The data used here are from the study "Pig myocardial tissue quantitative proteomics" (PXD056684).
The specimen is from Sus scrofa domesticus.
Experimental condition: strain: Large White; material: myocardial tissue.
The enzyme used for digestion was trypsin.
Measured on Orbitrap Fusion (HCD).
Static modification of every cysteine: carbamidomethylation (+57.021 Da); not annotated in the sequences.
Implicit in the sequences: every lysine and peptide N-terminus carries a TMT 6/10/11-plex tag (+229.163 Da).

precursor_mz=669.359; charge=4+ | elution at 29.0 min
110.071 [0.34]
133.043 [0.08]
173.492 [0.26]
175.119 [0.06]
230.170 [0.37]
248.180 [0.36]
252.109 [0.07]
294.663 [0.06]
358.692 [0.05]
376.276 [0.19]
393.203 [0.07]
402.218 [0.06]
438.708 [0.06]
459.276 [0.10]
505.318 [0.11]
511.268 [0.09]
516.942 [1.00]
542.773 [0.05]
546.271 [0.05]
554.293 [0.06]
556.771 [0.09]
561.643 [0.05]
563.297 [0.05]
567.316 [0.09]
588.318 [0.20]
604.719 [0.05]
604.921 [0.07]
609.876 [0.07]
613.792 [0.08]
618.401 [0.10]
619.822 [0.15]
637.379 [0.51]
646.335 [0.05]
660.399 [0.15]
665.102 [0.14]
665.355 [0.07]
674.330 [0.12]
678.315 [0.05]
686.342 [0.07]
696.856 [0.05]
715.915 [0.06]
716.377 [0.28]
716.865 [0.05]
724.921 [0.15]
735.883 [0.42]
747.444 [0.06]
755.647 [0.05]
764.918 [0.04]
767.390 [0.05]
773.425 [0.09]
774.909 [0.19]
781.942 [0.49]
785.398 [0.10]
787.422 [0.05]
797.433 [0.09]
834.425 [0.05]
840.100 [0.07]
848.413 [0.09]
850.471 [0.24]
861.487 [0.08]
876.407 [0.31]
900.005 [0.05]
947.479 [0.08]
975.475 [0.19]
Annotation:
376.276,y1 +K
505.318,y2 +E
618.401,y3 +L
747.444,y4 +E
861.487,y5 +N
609.876,y6^2+ +K
660.399,y7^2+ +T
724.921,y8^2+ +E
781.942,y9^2+ +N
850.471,y10^2+ +H
567.316,y10^3+
900.005,y11^2+ +V
459.276,b2 +TQ
588.318,b3 +E
716.377,b4 +Q
876.407,b5 +C
975.475,b6 +V
556.771,b7^2+ +H
613.792,b8^2+ +N
678.315,b9^2+ +E
686.342,b13^3+
715.915,y8-H2O^2+
773.425,y9-NH3^2+
848.413,a5
947.479,a6
665.102,prec-NH3^4+
252.109,internal HN
110.071,imm(H)
133.043,imm(C(cam))
230.170,cleaved tag
665.355,prec-NH3^4+ iso1
Match: TQEQCVHNETKNELEK (99%)
Modified residues: only the fixed ones; Calculated mass: 2673.4001 Da; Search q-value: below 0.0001; Observed mass: 2673.407 Da